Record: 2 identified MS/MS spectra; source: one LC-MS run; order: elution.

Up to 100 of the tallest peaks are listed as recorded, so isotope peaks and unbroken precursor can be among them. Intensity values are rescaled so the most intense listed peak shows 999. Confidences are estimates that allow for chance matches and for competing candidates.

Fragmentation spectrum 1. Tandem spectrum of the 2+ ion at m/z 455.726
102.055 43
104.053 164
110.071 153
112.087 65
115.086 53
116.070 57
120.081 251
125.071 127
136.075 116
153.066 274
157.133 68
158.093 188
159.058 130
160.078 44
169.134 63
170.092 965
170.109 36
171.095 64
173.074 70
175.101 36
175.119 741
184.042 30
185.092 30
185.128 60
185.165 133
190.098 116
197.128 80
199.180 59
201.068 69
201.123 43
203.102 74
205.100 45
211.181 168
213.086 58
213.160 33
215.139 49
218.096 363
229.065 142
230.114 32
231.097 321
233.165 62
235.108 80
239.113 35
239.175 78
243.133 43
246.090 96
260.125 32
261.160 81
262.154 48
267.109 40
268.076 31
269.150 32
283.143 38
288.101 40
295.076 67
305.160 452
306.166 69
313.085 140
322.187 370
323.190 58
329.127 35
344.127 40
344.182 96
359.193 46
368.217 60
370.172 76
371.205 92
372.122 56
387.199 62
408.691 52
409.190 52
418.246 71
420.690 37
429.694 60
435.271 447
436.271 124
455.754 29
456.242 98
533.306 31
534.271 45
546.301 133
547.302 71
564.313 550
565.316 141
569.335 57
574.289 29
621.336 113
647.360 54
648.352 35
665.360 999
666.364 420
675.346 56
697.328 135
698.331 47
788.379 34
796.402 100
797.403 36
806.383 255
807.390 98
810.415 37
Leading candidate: NMTEIFR (prob. 0.99)
Modified residues: none
Elemental formula: C39H63N11O12S
Explained intensity: 55%
Backbone bonds with an ion: 6 of 6
Fragment assignments: 175.119 is y(1), 322.187 is y(2), 435.271 is y(3), 564.313 is y(4), 665.360 is y(5), 796.402 is y(6), 246.090 is b(2), 158.093 is y(1)-NH3, 305.160 is y(2)-NH3, 418.246 is y(3)-NH3, 546.301 is y(4)-H2O, 229.065 is b(2)-NH3, 329.127 is b(3)-H2O, 218.096 is a(2), 203.102 is internal TE-CO, 213.086 is internal TE-H2O, 215.139 is internal EI-CO, 231.097 is internal TE, 233.165 is internal IF-CO, 243.133 is internal EI, 261.160 is internal IF, 344.182 is internal TEI, 102.055 is E immonium, 104.053 is M immonium, 112.087 is R-NH3 immonium, 120.081 is F immonium, 306.166 is y(2)-NH3+i, 323.190 is y(2)+i, 436.271 is y(3)+i, 547.302 is y(4)-H2O+i, 565.316 is y(4)+i, 666.364 is y(5)+i, 797.403 is y(6)+i

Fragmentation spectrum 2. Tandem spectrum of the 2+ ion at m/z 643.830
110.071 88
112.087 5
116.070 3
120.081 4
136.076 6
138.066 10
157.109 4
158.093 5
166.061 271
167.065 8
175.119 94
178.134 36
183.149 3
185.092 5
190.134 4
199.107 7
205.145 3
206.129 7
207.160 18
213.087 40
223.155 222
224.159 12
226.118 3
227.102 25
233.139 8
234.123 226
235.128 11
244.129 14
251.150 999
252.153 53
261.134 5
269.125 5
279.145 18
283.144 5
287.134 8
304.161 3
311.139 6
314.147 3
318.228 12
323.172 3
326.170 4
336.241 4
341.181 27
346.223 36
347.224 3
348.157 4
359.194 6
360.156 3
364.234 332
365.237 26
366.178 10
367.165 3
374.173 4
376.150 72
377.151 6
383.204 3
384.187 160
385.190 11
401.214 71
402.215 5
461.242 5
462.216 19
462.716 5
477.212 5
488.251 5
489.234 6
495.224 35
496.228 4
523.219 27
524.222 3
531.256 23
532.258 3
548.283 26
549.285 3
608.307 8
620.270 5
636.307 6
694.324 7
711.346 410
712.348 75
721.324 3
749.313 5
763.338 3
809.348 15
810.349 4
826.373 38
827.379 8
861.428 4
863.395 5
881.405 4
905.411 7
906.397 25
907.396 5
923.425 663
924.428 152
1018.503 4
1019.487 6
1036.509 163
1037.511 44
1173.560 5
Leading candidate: IHIPDYFPER (prob. 0.99)
Modified residues: none
Elemental formula: C61H87N15O16
Explained intensity: 84%
Backbone bonds with an ion: 9 of 9
Fragment assignments: 175.119 is y(1), 304.161 is y(2), 401.214 is y(3), 548.283 is y(4), 711.346 is y(5), 826.373 is y(6), 923.425 is y(7), 462.216 is y(7)(2+), 1036.509 is y(8), 1173.560 is y(9), 251.150 is b(2), 364.234 is b(3), 157.109 is y(1)-H2O, 158.093 is y(1)-NH3, 287.134 is y(2)-NH3, 383.204 is y(3)-H2O, 384.187 is y(3)-NH3, 531.256 is y(4)-NH3, 694.324 is y(5)-NH3, 809.348 is y(6)-NH3, 905.411 is y(7)-H2O, 906.397 is y(7)-NH3, 1018.503 is y(8)-H2O, 1019.487 is y(8)-NH3, 233.139 is b(2)-H2O, 346.223 is b(3)-H2O, 223.155 is a(2), 336.241 is a(3), 185.092 is internal PD-CO, 199.107 is internal PE-CO, 213.087 is internal PD, 227.102 is internal PE, 283.144 is internal YF-CO, 311.139 is internal YF, 326.170 is internal IPD, 374.173 is internal FPE, 376.150 is internal PDY, 489.234 is internal IPDY, 523.219 is internal PDYF, 620.270 is internal PDYFP, 749.313 is internal PDYFPE, 110.071 is H immonium, 112.087 is R-NH3 immonium, 120.081 is F immonium, 136.076 is Y immonium, 224.159 is a(2)+i, 252.153 is b(2)+i, 347.224 is b(3)-H2O+i, 365.237 is b(3)+i, 377.151 is internal PDY+i, 385.190 is y(3)-NH3+i, 402.215 is y(3)+i, 462.716 is y(7)(2+)+i, 524.222 is internal PDYF+i, 532.258 is y(4)-NH3+i, 549.285 is y(4)+i, 712.348 is y(5)+i, 810.349 is y(6)-NH3+i, 827.379 is y(6)+i, 907.396 is y(7)-NH3+i, 924.428 is y(7)+i, 1037.511 is y(8)+i

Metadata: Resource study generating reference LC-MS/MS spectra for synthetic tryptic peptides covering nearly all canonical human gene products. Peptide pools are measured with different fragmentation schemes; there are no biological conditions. Recorded for this sample: run type: standard. Peptide fragmentation: HCD. Material: synthetic peptides.